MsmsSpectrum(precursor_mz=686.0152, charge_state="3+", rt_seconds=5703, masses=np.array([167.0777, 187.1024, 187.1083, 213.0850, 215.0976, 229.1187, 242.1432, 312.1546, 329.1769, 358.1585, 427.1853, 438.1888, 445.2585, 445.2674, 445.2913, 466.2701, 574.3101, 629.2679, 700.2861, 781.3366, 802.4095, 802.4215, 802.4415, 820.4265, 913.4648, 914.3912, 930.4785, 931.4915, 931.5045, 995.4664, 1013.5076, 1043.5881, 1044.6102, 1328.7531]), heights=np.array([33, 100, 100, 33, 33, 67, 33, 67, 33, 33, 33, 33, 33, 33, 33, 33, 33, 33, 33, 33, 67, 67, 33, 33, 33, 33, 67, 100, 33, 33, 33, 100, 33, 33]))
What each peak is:
445.27  y4
574.31  y5 +E
802.42  y7 +DL
930.48  y8 +Q
1043.59  y9 +L
820.43  y15 2+
215.10  b2 +DV
914.39  b9
913.46  y8-NH3
187.11  a2
312.15  int. PDV
358.16  int. DLE
Candidate: DVDSPDVDAVLQDLEAQVK (fairly confident)
Mods: none; Elemental formula: C87H142N22O35; Monoisotopic mass: 2055.0008 Da; Mass error: +11.2 ppm; Explained intensity: 40%; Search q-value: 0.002; From protein: USP domain-containing protein (CHLRE_12g508250v5, A0A2K3D2Q9); Position in protein: 396-414; Observed mass: 2055.024 Da

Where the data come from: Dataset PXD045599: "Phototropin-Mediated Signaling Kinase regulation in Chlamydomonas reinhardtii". Derived from Chlamydomonas reinhardtii. The proteins had been digested by trypsin. Recorded on TripleTOF 5600.